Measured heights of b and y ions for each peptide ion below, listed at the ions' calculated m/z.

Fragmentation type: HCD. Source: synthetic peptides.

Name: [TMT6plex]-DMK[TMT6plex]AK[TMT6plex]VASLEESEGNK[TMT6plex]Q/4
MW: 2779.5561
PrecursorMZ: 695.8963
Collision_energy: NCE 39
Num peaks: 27
147.076 53 y1
345.197 89 b1
421.268 16 b5+++
452.770 7 b4++
454.291 20 b6+++
476.238 8 b2
477.970 33 b7+++
504.334 56 y2
506.981 58 b8+++
544.676 39 b9+++
587.690 99 b10+++
618.377 32 y3
630.704 62 b11+++
675.399 100 y4
680.933 27 b6++
702.729 8 b13+++
716.452 28 b7++
721.736 10 b14+++
759.968 33 b8++
804.441 29 y5
816.510 17 b9++
833.496 14 b3
881.031 39 b10++
891.473 32 y6
945.552 18 b11++
989.068 10 b12++
1020.516 15 y7

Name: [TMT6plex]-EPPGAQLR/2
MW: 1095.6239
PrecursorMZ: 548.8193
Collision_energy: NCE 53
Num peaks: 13
175.119 97 y1
244.153 5 y4++
288.203 9 y2
359.213 100 b1
416.262 4 y3
456.266 56 b2
487.299 5 y4
544.320 16 y5
553.318 3 b3
610.340 32 b4
641.373 14 y6
681.377 3 b5
738.426 14 y7

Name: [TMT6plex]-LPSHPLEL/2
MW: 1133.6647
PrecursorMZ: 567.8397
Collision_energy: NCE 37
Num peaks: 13
132.102 2 y1
261.145 7 y2
332.703 100 b4++
343.254 66 b1
374.229 4 y3
381.229 17 b5++
437.771 22 b6++
440.307 6 b2
471.281 19 y4
502.292 17 b7++
527.339 59 b3
664.398 86 b4
792.425 2 y7

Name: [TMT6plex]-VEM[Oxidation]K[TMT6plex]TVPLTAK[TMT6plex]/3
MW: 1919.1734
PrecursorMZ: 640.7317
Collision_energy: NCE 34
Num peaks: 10
329.239 14 b1
376.276 14 y1
379.752 7 y5++
447.313 14 y2
458.281 7 b2
532.315 29 b5++
548.361 29 y3
581.849 86 b6++
661.445 7 y4
758.497 100 y5

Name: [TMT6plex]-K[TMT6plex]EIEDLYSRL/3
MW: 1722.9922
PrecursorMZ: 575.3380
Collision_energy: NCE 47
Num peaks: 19
132.102 3 y1
288.203 3 y2
294.218 6 b1++
358.739 26 b2++
375.235 4 y3
415.281 7 b3++
479.802 9 b4++
537.316 100 b5++
538.298 38 y4
587.428 2 b1
593.858 8 b6++
651.382 19 y5
716.471 1 b2
718.906 3 b8++
766.409 4 y6
895.452 5 y7
1008.536 2 y8
1073.624 3 b5
1137.579 2 y9

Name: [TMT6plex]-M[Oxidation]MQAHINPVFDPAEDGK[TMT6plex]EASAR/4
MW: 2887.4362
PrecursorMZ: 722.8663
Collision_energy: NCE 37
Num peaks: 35
175.119 6 y1
333.188 1 y3
377.206 7 b1
404.225 6 y4
422.704 30 b5++
474.277 31 y7++
479.246 4 b6++
508.246 2 b2
531.791 4 y8++
533.268 1 y5
536.267 16 b7++
584.794 4 b8++
596.312 3 y9++
631.831 2 y10++
634.328 3 b9++
636.305 10 b3
680.357 100 y11++
707.342 31 b4
737.870 7 y12++
765.376 2 b11++
811.405 20 y13++
844.401 8 b5
860.939 6 y14++
909.465 28 y15++
947.547 7 y7
957.485 3 b6
966.487 12 y16++
1023.029 2 y17++
1062.574 2 y8
1071.528 2 b7
1191.617 2 y9
1262.654 1 y10
1359.707 9 y11
1474.734 2 y12
1621.802 2 y13

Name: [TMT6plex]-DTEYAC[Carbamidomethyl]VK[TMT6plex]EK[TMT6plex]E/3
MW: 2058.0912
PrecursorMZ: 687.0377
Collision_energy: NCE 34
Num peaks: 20
345.197 100 b1
446.245 25 b2
496.313 17 y4++
505.318 64 y2
545.847 17 y5++
575.287 67 b3
625.863 18 y6++
634.361 44 y3
661.381 43 y7++
713.376 31 b8++
738.351 51 b4
742.913 51 y8++
777.897 38 b9++
807.434 25 y9++
809.388 39 b5
857.958 77 y10++
969.419 25 b6
991.619 27 y4
1068.487 17 b7
1090.687 14 y5

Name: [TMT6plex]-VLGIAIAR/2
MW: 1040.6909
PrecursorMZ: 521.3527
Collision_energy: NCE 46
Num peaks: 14
175.119 97 y1
246.156 14 y2
329.239 49 b1
357.237 1 y7++
359.240 7 y3
430.277 9 y4
442.323 21 b2
499.344 100 b3
543.361 4 y5
600.383 17 y6
612.428 78 b4
683.465 63 b5
713.467 25 y7
796.549 4 b6

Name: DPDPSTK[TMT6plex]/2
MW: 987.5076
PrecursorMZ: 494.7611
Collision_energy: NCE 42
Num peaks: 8
213.087 68 b2
328.114 26 b3
331.208 19 y4++
376.276 38 y1
477.323 50 y2
564.355 76 y3
661.408 100 y4
776.435 6 y5

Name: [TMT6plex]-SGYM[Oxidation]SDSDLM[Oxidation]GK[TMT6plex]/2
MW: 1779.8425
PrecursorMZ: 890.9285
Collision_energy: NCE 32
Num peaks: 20
317.202 71 b1
374.224 37 b2
376.276 42 y1
433.297 100 y2
537.287 81 b3
580.333 27 y3
684.322 27 b4
693.417 100 y4
771.354 13 b5
808.444 15 y5
886.381 87 b6
895.476 84 y6
1010.503 21 y7
1088.440 82 b8
1097.535 24 y8
1201.524 21 b9
1244.570 8 y9
1348.560 6 b10
1405.581 5 b11
1464.655 8 y11

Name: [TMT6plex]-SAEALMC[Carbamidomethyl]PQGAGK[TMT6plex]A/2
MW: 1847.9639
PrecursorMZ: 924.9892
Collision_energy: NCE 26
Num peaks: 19
317.202 14 b1
388.239 16 b2
447.313 7 y2
504.334 30 y3
517.282 38 b3
575.371 6 y4
588.319 37 b4
632.393 25 y5
701.403 57 b5
832.444 60 b6
857.504 100 y7
880.465 79 b13++
992.474 67 b7
1017.535 55 y8
1148.575 34 y9
1217.586 10 b9
1261.659 11 y10
1332.697 9 y11
1345.644 11 b11

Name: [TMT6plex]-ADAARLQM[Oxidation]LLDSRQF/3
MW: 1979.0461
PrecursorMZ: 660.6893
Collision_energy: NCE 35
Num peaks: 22
166.086 4 y1
294.145 4 y2
301.207 4 b1
357.708 9 b5++
414.250 2 b6++
416.234 19 b2
450.246 2 y3
478.280 5 b7++
487.271 4 b3
537.278 100 y4
551.797 3 b8++
558.308 5 b4
608.339 5 b9++
652.305 9 y5
664.882 5 b10++
722.395 33 b11++
765.389 9 y6
765.911 3 b12++
782.917 3 y13++
843.962 2 b13++
878.473 8 y7
1025.508 1 y8